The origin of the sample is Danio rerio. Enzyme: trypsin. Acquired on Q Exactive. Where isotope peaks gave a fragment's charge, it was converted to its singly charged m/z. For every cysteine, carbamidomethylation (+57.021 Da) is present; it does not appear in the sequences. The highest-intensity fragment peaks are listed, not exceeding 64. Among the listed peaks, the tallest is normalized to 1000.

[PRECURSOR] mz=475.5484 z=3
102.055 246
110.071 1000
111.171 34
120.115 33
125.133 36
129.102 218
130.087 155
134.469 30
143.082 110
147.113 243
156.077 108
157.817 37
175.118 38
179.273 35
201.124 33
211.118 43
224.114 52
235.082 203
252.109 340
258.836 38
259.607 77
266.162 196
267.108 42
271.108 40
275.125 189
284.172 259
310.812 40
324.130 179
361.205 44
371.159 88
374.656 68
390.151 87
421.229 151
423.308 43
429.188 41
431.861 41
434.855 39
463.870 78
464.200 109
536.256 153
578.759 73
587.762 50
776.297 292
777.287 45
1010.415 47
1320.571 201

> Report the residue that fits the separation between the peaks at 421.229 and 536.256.
The distance between the peaks is 115.027, which fits the residue mass of aspartate (D), 115.027.

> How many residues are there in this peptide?
It contains 11 residues.

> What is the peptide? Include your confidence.
NHHEEEIDHHK [firm]

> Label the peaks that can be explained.
immonium E (102.055), immonium H (110.071), y1-H2O (129.102), y1-NH3 (130.087), y1 (147.113), y3^2+ (211.118), a2 (224.114), b2-NH3 (235.082), b2 (252.109), b4^2+ (259.607), y2-H2O (266.162), int. HE (267.108), int. HH (275.125), y2 (284.172), b5^2+ (324.130), b3-H2O (371.159), int. DHH (390.151), y3 (421.229), y4 (536.256), y9-NH3^2+ (578.759), b6 (776.297)

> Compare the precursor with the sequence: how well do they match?
Using the theoretical m/z of 475.5482, one obtains an error of +0.3 ppm.

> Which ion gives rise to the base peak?
It is immonium H at m/z 110.071: the immonium ion of histidine.